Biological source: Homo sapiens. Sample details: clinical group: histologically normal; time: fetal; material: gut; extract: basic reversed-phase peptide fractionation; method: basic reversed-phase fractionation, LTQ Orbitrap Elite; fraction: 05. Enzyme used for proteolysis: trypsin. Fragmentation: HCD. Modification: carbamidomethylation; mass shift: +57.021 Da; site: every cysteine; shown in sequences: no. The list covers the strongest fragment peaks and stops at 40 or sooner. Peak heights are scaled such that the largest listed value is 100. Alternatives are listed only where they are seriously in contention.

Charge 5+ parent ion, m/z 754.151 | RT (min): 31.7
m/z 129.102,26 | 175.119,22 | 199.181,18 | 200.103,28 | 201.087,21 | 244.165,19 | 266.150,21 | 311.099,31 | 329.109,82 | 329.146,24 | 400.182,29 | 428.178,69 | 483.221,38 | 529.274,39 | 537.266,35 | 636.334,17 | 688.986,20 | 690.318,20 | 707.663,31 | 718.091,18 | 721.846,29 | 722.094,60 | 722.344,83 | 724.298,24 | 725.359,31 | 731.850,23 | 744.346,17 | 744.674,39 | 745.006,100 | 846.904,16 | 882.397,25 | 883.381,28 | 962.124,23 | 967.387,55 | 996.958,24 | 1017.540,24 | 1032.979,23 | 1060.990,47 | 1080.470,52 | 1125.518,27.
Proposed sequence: AQEAPGQAEPPAAAEVQ(+0.98)GAGNENEPREADKSHPEQR
Probability correct: 65%
Not ruled out: AQEAPGQ(+0.98)AEPPAAAEVQGAGNENEPREADKSHPEQR (prob. 15%)
Positional isomers that this scan does not fully resolve.
Taxon: Homo sapiens
Neutral mass: 3765.719 Da
Assignments (top candidate): y19^2+ (1060.990), y4 (529.274), internal-PGQAE (483.221), internal-PPAAAE (537.266), y19^3+ (707.663), y12^2+ (725.359), b4 (400.182), b2 (200.103), y20^2+ (1125.518), b9 (882.397), b3 (329.146), y17^2+ (996.958), y1 (175.119), internal-PPA (266.150), y14^2+ (846.904)